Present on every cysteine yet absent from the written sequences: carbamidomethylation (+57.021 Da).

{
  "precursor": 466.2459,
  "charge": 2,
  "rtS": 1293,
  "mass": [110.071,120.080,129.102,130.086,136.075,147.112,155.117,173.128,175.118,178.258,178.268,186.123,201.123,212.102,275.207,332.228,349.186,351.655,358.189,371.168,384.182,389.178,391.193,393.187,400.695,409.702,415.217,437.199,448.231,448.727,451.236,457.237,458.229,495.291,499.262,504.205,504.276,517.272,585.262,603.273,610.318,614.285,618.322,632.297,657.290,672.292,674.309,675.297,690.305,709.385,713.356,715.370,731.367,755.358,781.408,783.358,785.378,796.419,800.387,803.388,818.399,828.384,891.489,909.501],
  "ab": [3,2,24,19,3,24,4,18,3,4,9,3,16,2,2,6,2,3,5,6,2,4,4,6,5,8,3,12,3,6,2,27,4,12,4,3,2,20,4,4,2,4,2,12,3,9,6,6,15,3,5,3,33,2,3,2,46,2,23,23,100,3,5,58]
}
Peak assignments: 129.102 (y1-H2O); 130.086 (y1-NH3); 136.075 (imm. Y); 147.112 (y1); 173.128 (a2); 186.123 (int. GK); 201.123 (b2); 275.207 (y2); 332.228 (y3); 349.186 (int. YGK); 400.695 (y7-H2O(2+)); 409.702 (y7(2+)); 437.199 (b4); 457.237 (parent-H2O(2+)); 495.291 (y4); 614.285 (y5-H2O); 632.297 (y5); 713.356 (y6-H2O); 731.367 (y6); 785.378 (b7); 800.387 (y7-H2O); 818.399 (y7)
Leading candidate: LSVDYGKK + a sodium ion in place of a proton (+21.982 Da) (site open) (prob. 90%)

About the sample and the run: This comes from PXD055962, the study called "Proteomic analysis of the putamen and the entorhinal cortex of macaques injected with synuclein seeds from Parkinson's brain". Sample conditions: organism: Papio (baboon). Protease: trypsin. The instrument in this experiment was Orbitrap Fusion Lumos; ions were fragmented by HCD.